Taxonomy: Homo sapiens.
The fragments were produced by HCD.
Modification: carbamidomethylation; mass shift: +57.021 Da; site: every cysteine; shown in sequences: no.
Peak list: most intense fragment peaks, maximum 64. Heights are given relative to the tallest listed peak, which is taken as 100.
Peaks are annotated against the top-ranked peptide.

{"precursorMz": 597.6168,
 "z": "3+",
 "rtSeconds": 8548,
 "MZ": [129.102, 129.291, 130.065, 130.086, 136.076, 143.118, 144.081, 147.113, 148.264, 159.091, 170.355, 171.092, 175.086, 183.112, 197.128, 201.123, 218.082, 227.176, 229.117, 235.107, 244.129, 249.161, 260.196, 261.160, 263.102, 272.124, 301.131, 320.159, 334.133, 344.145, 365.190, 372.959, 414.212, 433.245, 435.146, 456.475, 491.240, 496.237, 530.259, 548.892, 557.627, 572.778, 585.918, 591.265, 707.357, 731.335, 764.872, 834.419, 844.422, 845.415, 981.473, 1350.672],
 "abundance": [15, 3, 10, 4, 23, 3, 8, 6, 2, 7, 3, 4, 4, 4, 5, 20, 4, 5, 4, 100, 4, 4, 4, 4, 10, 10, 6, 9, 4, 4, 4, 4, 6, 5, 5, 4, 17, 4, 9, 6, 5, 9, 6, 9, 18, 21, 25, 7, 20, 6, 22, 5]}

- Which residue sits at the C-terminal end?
  Lysine (K)

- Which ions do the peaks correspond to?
  147.113 = y_1, 530.259 = y_5, 731.335 = y_7, 844.422 = y_8, 981.473 = y_9, 491.240 = y_9 2+, 707.357 = y_13 2+, 764.872 = y_14 2+, 263.102 = b_2, 435.146 = b_4, 129.102 = y_1-H2O, 130.086 = y_1-NH3, 244.129 = y_2-H2O, 235.107 = a_2, 183.112 = internal IS-H2O, 201.123 = internal IS, 272.124 = internal DGV, 301.131 = internal YH, 414.212 = internal LYH, 433.245 = internal GVLY, 136.076 = immonium Y

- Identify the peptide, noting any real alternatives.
  DFDGVLYHISNPNGDK
Confidence: confident, 99%